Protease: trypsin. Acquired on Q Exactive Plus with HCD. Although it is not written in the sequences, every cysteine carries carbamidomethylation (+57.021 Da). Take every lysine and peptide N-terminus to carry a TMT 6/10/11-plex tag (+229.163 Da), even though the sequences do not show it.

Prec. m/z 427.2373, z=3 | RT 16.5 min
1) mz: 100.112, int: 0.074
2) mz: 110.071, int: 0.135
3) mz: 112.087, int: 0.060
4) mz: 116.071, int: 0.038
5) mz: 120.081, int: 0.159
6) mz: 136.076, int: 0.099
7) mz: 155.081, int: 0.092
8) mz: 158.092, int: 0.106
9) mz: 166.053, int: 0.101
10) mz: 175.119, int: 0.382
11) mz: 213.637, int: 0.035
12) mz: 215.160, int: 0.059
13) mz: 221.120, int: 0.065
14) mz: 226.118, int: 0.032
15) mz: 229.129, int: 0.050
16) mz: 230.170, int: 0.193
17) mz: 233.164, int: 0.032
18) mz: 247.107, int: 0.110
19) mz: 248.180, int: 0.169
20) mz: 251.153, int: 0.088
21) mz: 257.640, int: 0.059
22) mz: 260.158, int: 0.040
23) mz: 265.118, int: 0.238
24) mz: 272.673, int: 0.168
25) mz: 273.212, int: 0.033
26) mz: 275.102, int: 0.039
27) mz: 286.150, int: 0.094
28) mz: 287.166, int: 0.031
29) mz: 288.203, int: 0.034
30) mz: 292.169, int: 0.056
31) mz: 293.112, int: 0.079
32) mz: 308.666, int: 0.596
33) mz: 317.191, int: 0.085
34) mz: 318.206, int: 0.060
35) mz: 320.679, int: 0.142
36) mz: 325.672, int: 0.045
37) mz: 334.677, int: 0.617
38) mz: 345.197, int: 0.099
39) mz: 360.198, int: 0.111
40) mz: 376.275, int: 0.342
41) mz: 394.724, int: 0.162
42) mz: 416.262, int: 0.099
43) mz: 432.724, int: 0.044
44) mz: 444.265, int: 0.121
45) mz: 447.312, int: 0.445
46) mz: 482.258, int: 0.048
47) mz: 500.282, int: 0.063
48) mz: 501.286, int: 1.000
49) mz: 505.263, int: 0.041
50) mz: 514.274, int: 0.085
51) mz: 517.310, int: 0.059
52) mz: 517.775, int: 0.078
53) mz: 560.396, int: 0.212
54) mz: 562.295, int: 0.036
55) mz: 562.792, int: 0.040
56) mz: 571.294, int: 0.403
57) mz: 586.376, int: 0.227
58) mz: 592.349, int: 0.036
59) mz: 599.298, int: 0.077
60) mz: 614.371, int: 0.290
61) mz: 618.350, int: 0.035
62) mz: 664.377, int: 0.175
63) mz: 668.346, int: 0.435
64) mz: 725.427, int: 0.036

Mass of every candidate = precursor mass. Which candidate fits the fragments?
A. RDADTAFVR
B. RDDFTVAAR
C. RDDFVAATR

(B)
The counts of b and y ions that match are 2 for A, 10 for B and 5 for C.

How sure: near certain, 99%
Explained peaks:
y_1	175.119
y_3	317.191
y_4	416.262
y_5	517.310
y_6	664.377
b_2^2	251.153
b_3^2	308.666
b_5^2	432.724
b_6^2	482.258
b_7^2	517.775
y_1-17	158.092
y_2-17	229.129
y_5-17	500.282
b_3-17	599.298
immonium R-17	112.087
immonium F	120.081
whole tag	230.170